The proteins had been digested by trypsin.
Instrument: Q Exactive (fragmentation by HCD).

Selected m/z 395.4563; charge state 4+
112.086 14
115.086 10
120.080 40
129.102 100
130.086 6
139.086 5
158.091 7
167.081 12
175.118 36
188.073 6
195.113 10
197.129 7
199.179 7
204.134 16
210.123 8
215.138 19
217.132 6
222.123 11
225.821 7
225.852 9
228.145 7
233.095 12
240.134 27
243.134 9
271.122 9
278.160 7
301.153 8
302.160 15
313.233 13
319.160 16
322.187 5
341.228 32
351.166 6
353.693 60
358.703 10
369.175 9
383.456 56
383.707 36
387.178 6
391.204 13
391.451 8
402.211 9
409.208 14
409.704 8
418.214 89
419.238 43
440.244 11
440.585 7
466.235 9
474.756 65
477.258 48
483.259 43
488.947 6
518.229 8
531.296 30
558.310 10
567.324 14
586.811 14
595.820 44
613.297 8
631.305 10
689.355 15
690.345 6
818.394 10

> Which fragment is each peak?
112.086 = imm R-NH3, 120.080 = imm F, 158.091 = y1-NH3+, 175.118 = y1+, 210.123 = y3++, 215.138 = int EL-CO, 233.095 = a2+, 243.134 = int EL, 322.187 = y2+, 353.693 = y5++, 391.204 = parent-NH3++++, 391.451 = parent-NH3++++ isotope, 402.211 = y3-NH3+, 409.208 = y6-H2O++, 409.704 = y6-NH3++, 418.214 = y6++, 419.238 = y3+, 440.244 = y10+++, 474.756 = y7++, 483.259 = y11+++, 518.229 = b4+, 531.296 = y8++, 558.310 = y4-NH3+, 586.811 = y9-H2O++, 595.820 = y9++, 613.297 = b5-H2O+, 631.305 = b5+, 689.355 = y5-NH3+, 818.394 = y6-NH3+

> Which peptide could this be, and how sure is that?
MEKELLEMRPFR 0.99

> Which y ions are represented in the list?
y1, y2, y3, y5, y6, y7, y8, y9, y10 and y11.

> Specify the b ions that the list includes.
b4 and b5.

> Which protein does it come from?
Actin-related protein 5 (ACTR5, Q9H9F9), residues 507 to 518.